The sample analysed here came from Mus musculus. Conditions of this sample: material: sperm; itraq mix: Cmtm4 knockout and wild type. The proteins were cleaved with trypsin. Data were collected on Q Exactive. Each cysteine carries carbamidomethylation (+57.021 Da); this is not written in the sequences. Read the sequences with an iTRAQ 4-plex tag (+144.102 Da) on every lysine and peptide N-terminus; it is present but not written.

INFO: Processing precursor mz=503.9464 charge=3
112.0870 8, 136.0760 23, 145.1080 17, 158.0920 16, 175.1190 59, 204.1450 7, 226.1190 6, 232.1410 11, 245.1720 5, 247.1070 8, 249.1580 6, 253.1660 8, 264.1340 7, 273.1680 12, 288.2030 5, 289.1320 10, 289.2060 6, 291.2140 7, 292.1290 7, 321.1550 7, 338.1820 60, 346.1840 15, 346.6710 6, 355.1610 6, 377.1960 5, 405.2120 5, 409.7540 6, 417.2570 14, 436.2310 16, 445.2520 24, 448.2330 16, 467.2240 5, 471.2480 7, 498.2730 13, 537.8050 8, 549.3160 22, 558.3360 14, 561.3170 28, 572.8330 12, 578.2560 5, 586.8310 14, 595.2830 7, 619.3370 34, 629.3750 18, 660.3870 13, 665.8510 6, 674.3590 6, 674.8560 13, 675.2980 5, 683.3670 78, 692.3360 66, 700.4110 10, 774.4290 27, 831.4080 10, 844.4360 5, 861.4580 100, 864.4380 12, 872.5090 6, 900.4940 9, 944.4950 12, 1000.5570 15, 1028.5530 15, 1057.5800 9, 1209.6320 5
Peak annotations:
175.1190 → y(1) +R
338.1820 → y(2) +Y
467.2240 → y(3) +E
595.2830 → y(4) +Q
692.3360 → y(5) +P
346.6710 → y(5)++
537.8050 → y(8)++ +LLR
619.3370 → y(9)++ +Y
273.1680 → b(1) +Q
436.2310 → b(2) +Y
549.3160 → b(3) +L
409.7540 → b(5)++ +LR
586.8310 → b(8)++ +PQE
158.0920 → y(1)-NH3
321.1550 → y(2)-NH3
578.2560 → y(4)-NH3
831.4080 → y(6)-NH3
944.4950 → y(7)-NH3
1057.5800 → y(8)-NH3
245.1720 → a(1)
498.2730 → precursor-NH3+++
226.1190 → int. PQ
355.1610 → int. PQE
112.0870 → imm. R-NH3
136.0760 → imm. Y
145.1080 → cleaved tag
What it could be:
- QYLLRPQEYR, 99%
Mods: only the fixed ones
Calculated monoisotopic mass: 1508.8221 Da
Mass error: -3.2 ppm
Intensity explained: 45%
Backbone bonds with an ion: 8 of 9
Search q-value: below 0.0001
Taxon: Mus musculus
Neutral mass: 1508.817 Da
Order taken from the database: L4-R5